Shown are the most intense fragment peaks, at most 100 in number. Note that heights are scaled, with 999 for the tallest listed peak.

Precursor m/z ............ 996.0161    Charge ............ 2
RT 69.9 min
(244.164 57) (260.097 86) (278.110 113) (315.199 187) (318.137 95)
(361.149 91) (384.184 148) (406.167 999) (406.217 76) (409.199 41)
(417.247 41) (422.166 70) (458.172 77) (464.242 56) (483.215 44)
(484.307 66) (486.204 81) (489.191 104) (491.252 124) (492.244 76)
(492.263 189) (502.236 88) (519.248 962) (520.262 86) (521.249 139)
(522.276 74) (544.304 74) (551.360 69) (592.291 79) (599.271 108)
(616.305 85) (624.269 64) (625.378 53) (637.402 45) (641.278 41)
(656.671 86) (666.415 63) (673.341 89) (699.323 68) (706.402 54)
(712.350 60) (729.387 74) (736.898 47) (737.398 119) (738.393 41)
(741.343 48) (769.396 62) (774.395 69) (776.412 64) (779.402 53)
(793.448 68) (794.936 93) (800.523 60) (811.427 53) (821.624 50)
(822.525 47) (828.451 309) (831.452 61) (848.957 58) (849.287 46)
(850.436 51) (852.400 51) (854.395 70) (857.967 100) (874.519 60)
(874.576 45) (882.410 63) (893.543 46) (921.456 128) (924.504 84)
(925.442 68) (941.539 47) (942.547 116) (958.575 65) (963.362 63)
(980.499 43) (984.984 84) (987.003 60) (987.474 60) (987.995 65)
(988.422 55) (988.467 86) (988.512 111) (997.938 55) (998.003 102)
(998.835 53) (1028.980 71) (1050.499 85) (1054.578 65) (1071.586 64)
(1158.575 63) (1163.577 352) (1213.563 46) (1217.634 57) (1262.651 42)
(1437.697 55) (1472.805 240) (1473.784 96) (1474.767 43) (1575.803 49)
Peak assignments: 244.164: y2, 315.199: y3, 544.304: y5, 673.341: y6, 774.395: y7, 921.456: y8, 1050.499: y9, 1163.577: y10, 1262.651: y11, 1472.805: y13, 736.898: y13++, 793.448: y14++, 278.110: b2, 406.167: b3, 519.248: b4, 616.305: b5, 729.387: b6, 828.451: b7, 941.539: b8, 1217.634: b10, 1575.803: b13, 848.957: y15-NH3++, 260.097: b2-H2O, 502.236: b4-NH3, 599.271: b5-NH3, 712.350: b6-NH3, 811.427: b7-NH3, 924.504: b8-NH3, 987.003: precursor-H2O++
Candidate: YNQLPLVIEFTEQTAPK 0.99
Chemical formula: C92H143N21O28
Calculated monoisotopic mass: 1990.0411 Da
Error: -11.8 ppm
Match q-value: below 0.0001
Observed mass: 1990.018 Da
Order not shown by the fragments: Y1-N2, P16-K17

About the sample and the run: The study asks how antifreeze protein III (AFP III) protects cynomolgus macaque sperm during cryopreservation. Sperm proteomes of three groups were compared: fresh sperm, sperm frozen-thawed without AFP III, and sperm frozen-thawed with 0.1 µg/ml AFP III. Experimental condition: organism: Macaca fascicularis; material: sperm. Cleavage enzyme: trypsin. The mass spectrometer used for acquisition was timsTOF Pro.